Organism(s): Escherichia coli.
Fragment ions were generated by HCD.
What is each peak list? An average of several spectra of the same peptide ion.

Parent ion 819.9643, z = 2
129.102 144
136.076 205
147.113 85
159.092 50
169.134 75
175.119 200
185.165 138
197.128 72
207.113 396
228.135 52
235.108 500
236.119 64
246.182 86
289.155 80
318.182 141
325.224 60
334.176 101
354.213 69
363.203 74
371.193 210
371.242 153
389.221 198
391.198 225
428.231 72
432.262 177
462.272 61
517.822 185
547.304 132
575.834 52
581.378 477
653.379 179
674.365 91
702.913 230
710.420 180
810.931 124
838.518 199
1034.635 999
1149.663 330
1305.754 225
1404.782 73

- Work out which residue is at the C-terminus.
  Arginine, R.

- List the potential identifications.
  #1 AYVGVDPVKEPIPVR (99%)

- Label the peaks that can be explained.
  136.076 Imm-Y | 169.134 internal PV-CO | 175.119 y1 | 197.128 internal PV | 207.113 a2 | 235.108 b2 | 325.224 internal PVK | 334.176 b3 | 354.213 y3-NH3 | 363.203 a4 | 371.193 internal VGVD | 371.242 y3 | 391.198 b4 | 517.822 y9++ | 581.378 y5 | 653.379 y12++ | 674.365 b13-H2O++ | 702.913 y13++ | 710.420 y6 | 838.518 y7 | 1034.635 y9 | 1149.663 y10 | 1305.754 y12

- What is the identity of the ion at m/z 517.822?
  That peak, m/z 517.822, is y9++: the last 9 residues (PVKEPIPVR), charge 2+.

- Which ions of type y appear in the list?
  y1, y3, y5, y6, y7, y9, y10, y12 and y13.